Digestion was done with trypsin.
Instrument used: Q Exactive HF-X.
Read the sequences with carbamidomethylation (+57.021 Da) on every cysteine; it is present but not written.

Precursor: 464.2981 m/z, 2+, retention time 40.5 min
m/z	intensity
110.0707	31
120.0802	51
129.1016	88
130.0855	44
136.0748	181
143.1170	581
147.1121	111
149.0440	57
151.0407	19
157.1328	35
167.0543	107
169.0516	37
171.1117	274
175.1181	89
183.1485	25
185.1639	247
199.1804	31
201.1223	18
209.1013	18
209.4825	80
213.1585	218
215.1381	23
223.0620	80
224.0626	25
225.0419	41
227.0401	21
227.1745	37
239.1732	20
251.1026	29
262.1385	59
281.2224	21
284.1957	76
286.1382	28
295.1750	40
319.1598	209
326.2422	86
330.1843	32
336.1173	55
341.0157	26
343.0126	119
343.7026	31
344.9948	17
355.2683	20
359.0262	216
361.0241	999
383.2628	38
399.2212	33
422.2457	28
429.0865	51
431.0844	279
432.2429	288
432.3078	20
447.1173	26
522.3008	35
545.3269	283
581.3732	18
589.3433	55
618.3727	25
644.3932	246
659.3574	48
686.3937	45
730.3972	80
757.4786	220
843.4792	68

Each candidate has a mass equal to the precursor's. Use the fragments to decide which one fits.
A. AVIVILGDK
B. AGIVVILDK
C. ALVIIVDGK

(A)
Totals of matched b and y ions: 10 for A, 2 for B and 4 for C.

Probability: 99%
Fragment annotation: y1-H2O (129.10); y1-NH3 (130.09); a2 (143.12); y1 (147.11); b2 (171.11); y2 (262.14); b3 (284.20); internal LGD (286.14); y3 (319.16); internal IVI (326.24); a4 (355.27); b4 (383.26); internal ILGD (399.22); y4 (432.24); y5 (545.33); y6 (644.39); y7 (757.48)